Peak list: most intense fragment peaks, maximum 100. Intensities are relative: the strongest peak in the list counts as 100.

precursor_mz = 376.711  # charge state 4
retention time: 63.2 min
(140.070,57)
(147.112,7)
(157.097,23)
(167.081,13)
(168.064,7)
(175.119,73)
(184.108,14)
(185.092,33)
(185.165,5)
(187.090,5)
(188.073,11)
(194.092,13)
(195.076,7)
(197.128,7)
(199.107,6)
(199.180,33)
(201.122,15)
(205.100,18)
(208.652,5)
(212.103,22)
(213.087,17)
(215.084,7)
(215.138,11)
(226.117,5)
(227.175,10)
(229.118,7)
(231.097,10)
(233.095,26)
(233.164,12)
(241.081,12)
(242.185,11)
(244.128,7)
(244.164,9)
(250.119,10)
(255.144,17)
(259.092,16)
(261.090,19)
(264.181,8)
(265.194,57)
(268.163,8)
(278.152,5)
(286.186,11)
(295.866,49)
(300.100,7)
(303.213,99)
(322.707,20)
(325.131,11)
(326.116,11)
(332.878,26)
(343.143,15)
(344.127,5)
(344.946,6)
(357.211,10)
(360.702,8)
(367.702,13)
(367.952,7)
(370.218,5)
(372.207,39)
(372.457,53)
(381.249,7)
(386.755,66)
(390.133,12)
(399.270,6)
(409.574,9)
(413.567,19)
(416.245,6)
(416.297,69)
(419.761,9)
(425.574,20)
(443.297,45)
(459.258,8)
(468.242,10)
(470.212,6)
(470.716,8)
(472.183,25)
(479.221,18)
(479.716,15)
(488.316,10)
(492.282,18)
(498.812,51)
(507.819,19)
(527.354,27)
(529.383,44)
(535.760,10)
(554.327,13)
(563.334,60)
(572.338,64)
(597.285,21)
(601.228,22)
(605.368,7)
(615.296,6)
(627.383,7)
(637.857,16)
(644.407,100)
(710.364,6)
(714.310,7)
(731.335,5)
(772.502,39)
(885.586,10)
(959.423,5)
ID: QTMEELKDLLKR, high
Modified residues: none | Formula: C64H114N18O21S | Theoretical neutral mass: 1502.8127 Da | Bonds covered: 11 of 11 | From protein: Hepatocyte growth factor-regulated tyrosine kinase substrate (HGS, O14964)
Ion assignments: 175.12 = y1; 199.18 = internal LL-CO; 201.12 = internal DL-CO; 205.10 = internal TM-CO; 208.65 = y3++; 212.10 = b2-H2O; 213.09 = b2-NH3; 215.08 = internal TM-H2O; 227.18 = internal LL; 229.12 = internal DL; 231.10 = internal EE-CO; 233.10 = internal TM; 241.08 = internal EE-H2O; 242.19 = internal LK; 244.13 = internal KD; 259.09 = internal EE; 261.09 = internal ME; 265.19 = y4++; 286.19 = y2-NH3; 295.87 = y7+++; 303.21 = y2; 322.71 = y5++; 343.14 = b3-H2O; 344.13 = b3-NH3; 357.21 = internal LKD; 372.21 = precursor-H2O++++; 372.46 = precursor-H2O++++ isotope; 386.76 = y6++; 390.13 = internal MEE; 399.27 = y3-NH3; 416.30 = y3; 425.57 = y10+++; 443.30 = y7++; 459.26 = y11+++; 472.18 = b4-H2O; 479.22 = b8-H2O++; 479.72 = b8-NH3++; 498.81 = y8-H2O++; 507.82 = y8++; 529.38 = y4; 535.76 = b9-H2O++; 563.33 = y9-H2O++; 572.34 = y9++; 601.23 = b5-H2O; 627.38 = y5-NH3; 637.86 = y10++; 644.41 = y5; 714.31 = b6-H2O; 772.50 = y6; 885.59 = y7

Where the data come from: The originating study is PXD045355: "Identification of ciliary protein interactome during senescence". Source species: Homo sapiens. Experimental condition: strain: RPTEC/TERT1; material: renal proximal tubular epithelial cells; genotype: APEX2 only; extract: streptavidin enrichment of biotinylated proteins. Digestion: trypsin. Analysis was carried out on Q Exactive.